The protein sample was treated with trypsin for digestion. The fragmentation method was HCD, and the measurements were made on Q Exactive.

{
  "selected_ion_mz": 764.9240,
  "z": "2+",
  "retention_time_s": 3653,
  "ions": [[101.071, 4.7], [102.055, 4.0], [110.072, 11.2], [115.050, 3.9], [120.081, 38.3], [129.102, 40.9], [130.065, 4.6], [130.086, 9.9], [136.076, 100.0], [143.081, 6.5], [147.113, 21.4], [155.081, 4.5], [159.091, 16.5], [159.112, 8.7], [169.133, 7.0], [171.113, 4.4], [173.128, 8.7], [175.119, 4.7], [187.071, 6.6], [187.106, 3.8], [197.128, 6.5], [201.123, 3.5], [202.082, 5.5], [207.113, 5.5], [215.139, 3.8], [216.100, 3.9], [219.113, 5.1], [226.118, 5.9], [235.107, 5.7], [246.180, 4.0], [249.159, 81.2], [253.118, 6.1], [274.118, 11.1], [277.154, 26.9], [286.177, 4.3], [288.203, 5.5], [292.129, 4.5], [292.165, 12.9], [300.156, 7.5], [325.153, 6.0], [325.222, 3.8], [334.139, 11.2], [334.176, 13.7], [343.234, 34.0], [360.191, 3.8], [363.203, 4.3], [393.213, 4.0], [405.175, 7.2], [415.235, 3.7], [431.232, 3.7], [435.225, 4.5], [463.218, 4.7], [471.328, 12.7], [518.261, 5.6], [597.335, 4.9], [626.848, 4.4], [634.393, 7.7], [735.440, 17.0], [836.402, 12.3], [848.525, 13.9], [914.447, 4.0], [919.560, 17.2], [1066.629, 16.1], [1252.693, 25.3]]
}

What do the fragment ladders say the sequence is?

Charge 2+ and m/z 764.9240 put the neutral mass of the precursor at 1527.833 Da.

Beginning at water plus a proton (19.018), read the y ions from the C-terminus:
y1 147.113: +128.095 = K
y2 246.180: +99.067 = V
y3 343.234: +97.054 = P
y4 471.328: +128.094 = K
y5 634.393: +163.065 = Y
y6 735.440: +101.047 = T
y7 848.525: +113.085 = L/I
y8 919.560: +71.035 = A
y9 1066.629: +147.069 = F
y? 1252.693: +186.064 = possibly W, or A + D, or E + G
Going from the last y ion to the whole peptide (MH+): 276.15 = possibly L/I + Y

b ions: N-terminus first, starting mass one proton (1.007):
b2 277.154: +276.147 = possibly L/I + Y
b3 334.176: +57.022 = G
b4 463.218: +129.042 = E

Together the steps give [276.147]GEFALTYKPVK, with each open stretch written as its mass. Read L as L or I.

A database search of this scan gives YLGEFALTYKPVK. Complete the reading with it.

276.147 = YL (calculated 276.147)
Whole peptide: calculated 1527.834 Da, measured 1527.833.

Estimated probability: 0.99
Marked peaks:
- immonium Y, 136.076
- a2, 249.159
- y1-H2O, 129.102
- immonium F, 120.081
- y3, 343.234
- b2, 277.154
- y11, 1252.693
- y1, 147.113
- y8, 919.560
- y6, 735.440
- y9, 1066.629
- y7, 848.525
- b3, 334.176
- YK internal, 292.165
- y4, 471.328
- GEF internal, 334.139
- y1-NH3, 130.086
- y5, 634.393
- LGE internal, 300.156
- GEFA internal, 405.175
- PV-CO internal, 169.133
- GE internal, 187.071
- PV internal, 197.128
- FA internal, 219.113
- b4, 463.218
- a4, 435.225
- y11²⁺, 626.848
- LG internal, 171.113
- ALT internal, 286.177
- immonium E, 102.055
- y2, 246.180
- TYK internal, 393.213
- y3-H2O, 325.222
- LT internal, 215.139